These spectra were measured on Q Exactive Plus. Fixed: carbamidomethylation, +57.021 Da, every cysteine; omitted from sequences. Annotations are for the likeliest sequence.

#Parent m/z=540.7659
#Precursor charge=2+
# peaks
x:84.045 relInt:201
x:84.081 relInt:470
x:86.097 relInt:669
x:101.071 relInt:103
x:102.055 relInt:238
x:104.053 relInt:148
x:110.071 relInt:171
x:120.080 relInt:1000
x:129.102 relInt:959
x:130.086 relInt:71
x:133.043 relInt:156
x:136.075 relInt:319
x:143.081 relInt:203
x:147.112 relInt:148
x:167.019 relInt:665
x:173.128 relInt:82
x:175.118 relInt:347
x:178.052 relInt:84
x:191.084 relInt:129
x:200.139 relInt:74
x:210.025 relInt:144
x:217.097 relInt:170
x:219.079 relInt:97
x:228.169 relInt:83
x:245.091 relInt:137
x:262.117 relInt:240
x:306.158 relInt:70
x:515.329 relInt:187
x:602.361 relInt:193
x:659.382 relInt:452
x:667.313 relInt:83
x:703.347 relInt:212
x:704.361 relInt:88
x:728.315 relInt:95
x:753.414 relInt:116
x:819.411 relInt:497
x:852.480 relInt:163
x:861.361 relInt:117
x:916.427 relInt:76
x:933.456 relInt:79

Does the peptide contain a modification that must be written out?
No.

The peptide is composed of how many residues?
Number of residues: 10.

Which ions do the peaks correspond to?
y(1) +R at 175.12, y(5) at 515.33, y(6) +S at 602.36, y(7) +G at 659.38, y(8) +C at 819.41, y(9) +N at 933.46, b(2) +FN at 262.12, y(9)-NH3 at 916.43, b(2)-NH3 at 245.09, imm(L/I) at 86.10, imm(F) at 120.08, imm(C(cam)) at 133.04

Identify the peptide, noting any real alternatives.
1. FNCGSGGIIR - almost certain, 99%

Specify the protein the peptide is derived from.
RNA-binding protein 12B-B (Rbm12b2, Q66JV4), residues 750 to 759.